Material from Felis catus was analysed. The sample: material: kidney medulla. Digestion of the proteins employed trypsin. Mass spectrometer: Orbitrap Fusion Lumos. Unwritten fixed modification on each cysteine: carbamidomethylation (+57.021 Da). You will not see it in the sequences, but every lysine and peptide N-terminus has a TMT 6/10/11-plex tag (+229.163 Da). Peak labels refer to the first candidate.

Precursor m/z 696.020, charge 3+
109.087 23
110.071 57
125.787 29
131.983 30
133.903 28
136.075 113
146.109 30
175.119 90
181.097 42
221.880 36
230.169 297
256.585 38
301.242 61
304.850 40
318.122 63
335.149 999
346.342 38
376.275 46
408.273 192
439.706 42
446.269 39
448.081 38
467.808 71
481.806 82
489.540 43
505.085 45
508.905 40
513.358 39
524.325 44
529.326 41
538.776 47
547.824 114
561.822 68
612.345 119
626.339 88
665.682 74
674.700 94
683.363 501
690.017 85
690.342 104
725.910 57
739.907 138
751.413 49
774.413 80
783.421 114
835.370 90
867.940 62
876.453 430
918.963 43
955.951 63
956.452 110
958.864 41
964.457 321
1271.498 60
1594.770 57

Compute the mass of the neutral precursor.
2085.038 Da, i.e. (m/z − 1.00728) × 3.

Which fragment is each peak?
- y1 +R, 175.12
- y2 +C, 335.15
- y7, 835.37
- b3^2+ +VKE, 408.27
- b4^2+ +F, 481.81
- b5^2+ +C, 561.82
- b6^2+ +E, 626.34
- b7^2+ +N, 683.36
- b8^2+ +L, 739.91
- b9^2+ +S, 783.42
- b11^2+ +AD, 876.45
- y2-17, 318.12
- b9-18^2+, 774.41
- b11-17^2+, 867.94
- a1, 301.24
- precursor-18^3+, 690.02
- precursor-17^3+, 690.34
- whole tag, 230.17

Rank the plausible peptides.
VKEFCENLSADCR
Conf.: 99%

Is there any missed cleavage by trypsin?
After K2; 1 in total.

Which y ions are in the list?
y1, y2 and y7.

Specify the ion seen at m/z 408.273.
What appears at m/z 408.273 is b3^2+, namely the first 3 residues (VKE), charge 2+.